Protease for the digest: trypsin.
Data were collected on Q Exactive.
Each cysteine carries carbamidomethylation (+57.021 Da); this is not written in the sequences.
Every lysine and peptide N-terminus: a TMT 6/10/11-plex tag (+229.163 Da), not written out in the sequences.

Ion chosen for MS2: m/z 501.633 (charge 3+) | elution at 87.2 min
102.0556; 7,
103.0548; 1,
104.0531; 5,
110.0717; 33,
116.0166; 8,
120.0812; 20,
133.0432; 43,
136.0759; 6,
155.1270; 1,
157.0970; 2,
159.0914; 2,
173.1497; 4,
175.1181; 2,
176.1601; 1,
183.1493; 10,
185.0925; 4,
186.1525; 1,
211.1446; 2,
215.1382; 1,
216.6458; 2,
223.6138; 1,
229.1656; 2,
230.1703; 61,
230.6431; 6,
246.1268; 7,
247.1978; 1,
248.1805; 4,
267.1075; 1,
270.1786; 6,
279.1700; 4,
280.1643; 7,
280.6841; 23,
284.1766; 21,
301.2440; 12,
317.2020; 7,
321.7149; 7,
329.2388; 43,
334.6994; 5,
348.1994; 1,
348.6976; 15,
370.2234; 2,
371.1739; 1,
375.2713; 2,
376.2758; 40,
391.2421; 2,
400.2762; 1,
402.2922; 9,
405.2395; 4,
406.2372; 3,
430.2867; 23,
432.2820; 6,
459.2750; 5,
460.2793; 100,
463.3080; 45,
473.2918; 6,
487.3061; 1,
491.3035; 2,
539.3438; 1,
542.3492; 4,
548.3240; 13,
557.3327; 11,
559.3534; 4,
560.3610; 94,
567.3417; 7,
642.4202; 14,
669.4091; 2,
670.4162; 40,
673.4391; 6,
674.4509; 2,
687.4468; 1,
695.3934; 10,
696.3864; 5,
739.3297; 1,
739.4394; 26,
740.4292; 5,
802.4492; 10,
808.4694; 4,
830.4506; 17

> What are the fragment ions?
376.2758 (y1), 463.3080 (y2), 560.3610 (y3), 280.6841 (y3++), 673.4391 (y4), 329.2388 (b1), 460.2793 (b2), 557.3327 (b3), 670.4162 (b4), 830.4506 (b5), 542.3492 (y3-H2O), 301.2440 (a1), 432.2820 (a2), 642.4202 (a4), 802.4492 (a5), 157.0970 (int. PS-CO), 183.1493 (int. PI-CO), 185.0925 (int. PS), 211.1446 (int. PI), 371.1739 (int. PIC), 104.0531 (imm. M), 133.0432 (imm. C(cam)), 230.1703 (intact tag)

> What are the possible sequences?
VMPICLPSK
Reliability: high, 99%

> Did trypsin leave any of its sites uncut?
Zero missed sites.